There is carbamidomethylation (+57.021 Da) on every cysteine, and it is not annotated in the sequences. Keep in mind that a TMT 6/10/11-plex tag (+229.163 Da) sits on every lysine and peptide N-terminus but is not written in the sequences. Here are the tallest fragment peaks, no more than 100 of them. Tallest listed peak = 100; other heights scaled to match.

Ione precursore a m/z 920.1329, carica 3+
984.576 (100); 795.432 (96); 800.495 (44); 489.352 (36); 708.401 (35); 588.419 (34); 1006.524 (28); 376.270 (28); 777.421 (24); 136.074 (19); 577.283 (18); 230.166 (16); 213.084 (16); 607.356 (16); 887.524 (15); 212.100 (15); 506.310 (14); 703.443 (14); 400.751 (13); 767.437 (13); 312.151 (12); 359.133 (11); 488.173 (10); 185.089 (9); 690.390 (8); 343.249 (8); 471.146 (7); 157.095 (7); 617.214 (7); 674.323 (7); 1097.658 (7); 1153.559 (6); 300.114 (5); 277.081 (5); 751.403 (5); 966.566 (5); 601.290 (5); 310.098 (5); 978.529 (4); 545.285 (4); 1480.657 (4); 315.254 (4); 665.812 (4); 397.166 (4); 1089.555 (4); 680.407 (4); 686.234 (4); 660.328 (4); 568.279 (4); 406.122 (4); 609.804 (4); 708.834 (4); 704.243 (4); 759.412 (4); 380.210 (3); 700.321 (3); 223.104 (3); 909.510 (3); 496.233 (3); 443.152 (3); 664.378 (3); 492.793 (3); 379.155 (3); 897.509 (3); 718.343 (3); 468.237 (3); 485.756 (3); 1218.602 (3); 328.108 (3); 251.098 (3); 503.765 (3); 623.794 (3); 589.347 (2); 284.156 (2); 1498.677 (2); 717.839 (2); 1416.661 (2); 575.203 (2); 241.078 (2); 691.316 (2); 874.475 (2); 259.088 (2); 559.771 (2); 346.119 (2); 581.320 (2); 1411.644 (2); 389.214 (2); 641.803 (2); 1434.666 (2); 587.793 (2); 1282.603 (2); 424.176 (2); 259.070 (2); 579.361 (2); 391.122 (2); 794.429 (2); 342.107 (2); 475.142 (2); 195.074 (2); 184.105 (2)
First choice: LYTTSPNM[+15.9949]EESYLPSPDVLK
Probability correct: 0.99
Mods: oxidation on M8; Precursor error: -15.2 ppm; Matched intensity: 84%; Cleavages seen: 18 of 19; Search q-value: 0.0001; Protein match: Inactive phospholipase C-like protein 2 (Plcl2, Q8K394); Protein positions: 544-563; Protein's organism: Mus musculus; Order not shown by the fragments: P6-N7
Ions assigned: Y immonium = 136.074; SP-CO internal = 157.095; PN-CO internal = 184.105; SP internal = 185.089; PN internal = 212.100; PD internal = 213.084; SY-CO internal = 223.104; whole tag = 230.166; EE-H2O internal = 241.078; SY internal = 251.098; M[+15.9949]E-H2O internal = 259.070; EE internal = 259.088; M[+15.9949]E internal = 277.081; SPD internal = 300.114; PDV internal = 312.151; a1 = 315.254; EES-H2O internal = 328.108; b1 = 343.249; EES internal = 346.119; PNM[+15.9949] internal = 359.133; y1 = 376.270; NM[+15.9949]E internal = 391.122; PSPD internal = 397.166; y5(2+) = 400.751; M[+15.9949]EE internal = 406.122; PNM[+15.9949]E internal = 488.173; y2 = 489.352; y7(2+) = 492.793; PSPDV internal = 496.233; b2 = 506.310; a3 = 579.361; y3 = 588.419; b3-H2O = 589.347; b3 = 607.356; PNM[+15.9949]EE internal = 617.214; a4 = 680.407; b4-H2O = 690.390; y4 = 703.443; PNM[+15.9949]EES internal = 704.243; b4 = 708.401; a5 = 767.437; b5-H2O = 777.421; b5 = 795.432; y5 = 800.495; b6-H2O = 874.475; y6 = 887.524; y7-H2O = 966.566; a7 = 978.529; y7 = 984.576; b7 = 1006.524; b8-CH4SO = 1089.555; y8 = 1097.658; b8 = 1153.559; b9-CH4SO = 1218.602; b9 = 1282.603; b10 = 1411.644; b11-CH4SO = 1434.666; b11-H2O = 1480.657; b11 = 1498.677

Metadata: Origin (species): Mus musculus. Experimental condition: run type: fraction series; material: striatum; mixed conditions: vehicle + L-dopa and sitagliptin + L-dopa; fraction: fraction 01. Proteins were subjected to digestion with trypsin. Instrument used: Orbitrap Exploris 240. Fragmentation used: HCD.